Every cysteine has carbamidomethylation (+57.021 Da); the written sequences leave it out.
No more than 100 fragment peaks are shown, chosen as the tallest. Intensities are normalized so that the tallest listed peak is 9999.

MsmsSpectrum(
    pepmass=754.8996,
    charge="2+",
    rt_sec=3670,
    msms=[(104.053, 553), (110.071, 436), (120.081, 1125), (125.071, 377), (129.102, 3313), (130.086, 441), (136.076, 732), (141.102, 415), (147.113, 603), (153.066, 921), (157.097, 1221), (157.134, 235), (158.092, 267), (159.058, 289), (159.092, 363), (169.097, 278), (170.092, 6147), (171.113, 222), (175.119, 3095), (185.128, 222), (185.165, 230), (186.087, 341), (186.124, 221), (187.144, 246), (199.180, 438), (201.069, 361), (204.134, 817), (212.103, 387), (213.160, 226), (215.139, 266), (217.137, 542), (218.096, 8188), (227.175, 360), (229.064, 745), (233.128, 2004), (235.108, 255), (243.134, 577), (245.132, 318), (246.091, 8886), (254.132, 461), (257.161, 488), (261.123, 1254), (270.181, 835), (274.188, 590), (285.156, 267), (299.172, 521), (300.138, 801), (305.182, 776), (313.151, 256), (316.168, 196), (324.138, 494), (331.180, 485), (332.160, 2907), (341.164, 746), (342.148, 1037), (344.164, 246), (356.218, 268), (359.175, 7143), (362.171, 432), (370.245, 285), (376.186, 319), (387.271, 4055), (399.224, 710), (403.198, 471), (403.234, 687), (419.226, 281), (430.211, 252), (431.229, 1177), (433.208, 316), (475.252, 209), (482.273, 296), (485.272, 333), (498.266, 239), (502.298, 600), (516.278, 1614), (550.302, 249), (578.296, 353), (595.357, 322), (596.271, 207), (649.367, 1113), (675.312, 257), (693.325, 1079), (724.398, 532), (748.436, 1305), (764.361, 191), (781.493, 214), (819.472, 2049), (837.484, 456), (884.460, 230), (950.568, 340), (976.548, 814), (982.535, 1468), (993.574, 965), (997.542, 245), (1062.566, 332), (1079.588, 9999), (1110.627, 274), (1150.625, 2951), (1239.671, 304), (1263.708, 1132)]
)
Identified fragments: 175.119 (y1) | 274.188 (y2) | 387.271 (y3) | 502.298 (y4) | 649.367 (y5) | 748.436 (y6) | 819.472 (y7) | 982.535 (y8) | 1079.588 (y9) | 1150.625 (y10) | 1263.708 (y11) | 246.091 (b2) | 359.175 (b3) | 430.211 (b4) | 158.092 (y1-NH3) | 257.161 (y2-NH3) | 370.245 (y3-NH3) | 485.272 (y4-NH3) | 1062.566 (y9-NH3) | 229.064 (b2-NH3) | 341.164 (b3-H2O) | 342.148 (b3-NH3) | 218.096 (a2) | 331.180 (a3) | 141.102 (AP-CO internal) | 157.134 (LA-CO internal) | 169.097 (AP internal) | 171.113 (AV internal) | 185.128 (LA internal) | 185.165 (IV-CO internal) | 213.160 (IV internal) | 217.137 (ML-CO internal) | 233.128 (PY-CO internal) | 235.108 (YA internal) | 245.132 (ML internal) | 261.123 (PY internal) | 316.168 (MLA internal) | 332.160 (APY internal) | 362.171 (VFD internal) | 376.186 (FDI internal) | 403.198 (APYA internal) | 431.229 (PYAV internal) | 433.208 (AVFD internal) | 475.252 (VFDI internal) | 578.296 (PYAVF internal) | 693.325 (PYAVFD internal) | 104.053 (imm(M)) | 120.081 (imm(F)) | 136.076 (imm(Y))
Match: NMLAPYAVFDIVR (prob. 0.99)
Mods: none | Molecular formula: C70H109N17O18S | Precursor mass error: -0.7 ppm | Explained intensity: 69%

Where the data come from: The specimen is from Homo sapiens. Recorded for this sample: clinical group: histologically normal; time: adult; material: monocytes; extract: basic reversed-phase peptide fractionation; method: basic reversed-phase fractionation, LTQ Orbitrap Velos; fraction: 02. Fragmentation type: HCD.